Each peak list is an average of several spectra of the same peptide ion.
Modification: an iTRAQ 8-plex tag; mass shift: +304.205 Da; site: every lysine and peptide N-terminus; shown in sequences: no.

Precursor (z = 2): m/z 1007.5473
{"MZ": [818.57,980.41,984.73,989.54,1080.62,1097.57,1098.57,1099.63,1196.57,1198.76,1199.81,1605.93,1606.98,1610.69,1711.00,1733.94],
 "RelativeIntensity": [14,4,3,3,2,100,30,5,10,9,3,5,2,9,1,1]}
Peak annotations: 1097.57 [y9]; 1196.57 [y10 +V]; 1610.69 [y14]; 818.57 [b5]; 1198.76 [b9]; 1605.93 [b12 +EMF]; 1733.94 [b13 +Q]; 1080.62 [y9-NH3]; 1098.57 [y9 13C]; 1199.81 [b9 13C]; 1606.98 [b12 13C]
Call: VVDSLVPLAEMFQYV - highly likely, 90%
Molecular formula: C87[13C]7H148N19[15N]O26S
Calculated mass: 2013.0800 Da
Cleavages seen: 6 of 14
From protein: Elongation factor G, chloroplastic (CPEFG, Q9SI75)
Residues: 729-743

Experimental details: Taxon: Arabidopsis thaliana. The spectra were recorded with CID fragmentation. The fragment scans are low resolution (about ±0.5 m/z).